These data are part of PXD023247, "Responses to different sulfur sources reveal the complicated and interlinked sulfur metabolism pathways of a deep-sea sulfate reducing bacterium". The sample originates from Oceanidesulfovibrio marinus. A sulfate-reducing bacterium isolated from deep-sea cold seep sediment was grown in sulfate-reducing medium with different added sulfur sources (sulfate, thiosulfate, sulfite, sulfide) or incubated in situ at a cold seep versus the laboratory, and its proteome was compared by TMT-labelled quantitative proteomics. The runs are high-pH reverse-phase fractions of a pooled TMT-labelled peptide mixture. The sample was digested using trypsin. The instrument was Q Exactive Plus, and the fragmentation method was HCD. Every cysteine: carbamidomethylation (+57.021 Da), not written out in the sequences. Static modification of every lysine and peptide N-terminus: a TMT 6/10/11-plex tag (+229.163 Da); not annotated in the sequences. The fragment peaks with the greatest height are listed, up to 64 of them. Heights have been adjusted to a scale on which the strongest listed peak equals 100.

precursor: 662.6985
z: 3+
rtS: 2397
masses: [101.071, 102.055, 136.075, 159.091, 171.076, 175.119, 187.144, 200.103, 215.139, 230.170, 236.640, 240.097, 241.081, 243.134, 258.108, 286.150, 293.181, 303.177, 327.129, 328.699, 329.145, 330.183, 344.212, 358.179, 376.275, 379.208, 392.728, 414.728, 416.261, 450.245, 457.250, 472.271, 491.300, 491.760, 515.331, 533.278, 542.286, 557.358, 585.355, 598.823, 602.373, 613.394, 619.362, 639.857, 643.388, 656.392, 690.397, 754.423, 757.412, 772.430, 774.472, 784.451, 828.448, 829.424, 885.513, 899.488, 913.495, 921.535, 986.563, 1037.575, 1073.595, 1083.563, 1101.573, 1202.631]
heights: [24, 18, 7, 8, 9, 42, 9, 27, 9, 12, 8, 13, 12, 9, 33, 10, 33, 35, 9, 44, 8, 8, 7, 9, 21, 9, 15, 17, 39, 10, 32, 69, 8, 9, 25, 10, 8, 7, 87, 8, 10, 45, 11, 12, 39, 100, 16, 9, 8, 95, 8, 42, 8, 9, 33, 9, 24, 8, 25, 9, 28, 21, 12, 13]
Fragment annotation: immonium Q (101.071), immonium E (102.055), y1 (175.119), internal-TI-CO (187.144), internal-AQ (200.103), internal-TI (215.139), cleaved tag (230.170), internal-QE-H2O (240.097), internal-IE (243.134), internal-QE (258.108), y2-NH3 (286.150), y2 (303.177), internal-AQE (329.145), b1 (344.212), y3 (416.261), b2 (472.271), y4 (515.331), a3 (557.358), b3 (585.355), y5 (643.388), b4 (656.392), y6-H2O (754.423), y6 (772.430), b5 (784.451), y7 (885.513), b6 (913.495), y8 (986.563), y9 (1073.595), b8-H2O (1083.563), b8 (1101.573), y10 (1202.631)
Candidate peptides: {"NQLAQESTIEQVLQR": "99%"}
Modified residues: only the fixed ones
Elemental formula: C81[13C]4H145N24[15N]O29
Monoisotopic mass: 1985.0745 Da
Explained intensity: 67%
Protein: Amino acid ABC transporter substrate-binding protein (DQK91_17565, A0A6P1ZCS0)
Observed mass: 1985.074 Da
Order taken from the database: none